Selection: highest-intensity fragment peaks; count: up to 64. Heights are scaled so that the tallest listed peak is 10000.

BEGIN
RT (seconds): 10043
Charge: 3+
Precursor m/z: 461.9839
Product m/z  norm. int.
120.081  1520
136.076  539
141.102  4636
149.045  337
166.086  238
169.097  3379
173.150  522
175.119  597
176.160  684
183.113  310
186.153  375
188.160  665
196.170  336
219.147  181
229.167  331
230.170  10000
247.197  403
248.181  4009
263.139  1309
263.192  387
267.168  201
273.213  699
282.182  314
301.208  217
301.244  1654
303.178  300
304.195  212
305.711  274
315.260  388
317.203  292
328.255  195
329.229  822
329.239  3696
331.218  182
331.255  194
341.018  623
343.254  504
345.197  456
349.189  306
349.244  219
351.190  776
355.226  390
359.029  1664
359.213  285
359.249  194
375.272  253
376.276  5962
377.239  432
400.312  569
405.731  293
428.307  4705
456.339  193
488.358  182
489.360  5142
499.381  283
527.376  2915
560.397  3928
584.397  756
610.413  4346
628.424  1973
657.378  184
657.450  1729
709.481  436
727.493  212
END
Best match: (tmt)-VVVTVPALK(tmt)
How sure: almost certain, 99%
Modifications: a TMT 6/10/11-plex tag on the N-terminus and a TMT 6/10/11-plex tag on K9
Chemical formula: C60[13C]8H120N12[15N]2O15
Theoretical neutral mass: 1382.9267 Da
Precursor error: +2.3 ppm
Share of listed intensity explained: 71%
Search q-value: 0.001
Ions assigned: 141.10 = PA-CO internal, 169.10 = PA internal, 230.17 = cleaved tag, 282.18 = PAL internal, 301.24 = a1, 329.23 = y4^2+, 329.24 = b1, 359.25 = y1-NH3, 376.28 = y1, 400.31 = a2, 428.31 = b2, 489.36 = y2, 499.38 = a3, 527.38 = b3, 560.40 = y3, 610.41 = b4-H2O, 628.42 = b4, 657.45 = y4, 709.48 = b5-H2O, 727.49 = b5

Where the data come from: Enzymatic digestion was performed using trypsin. The peptide ions were fragmented by HCD; the mass spectrometer was Q Exactive HF.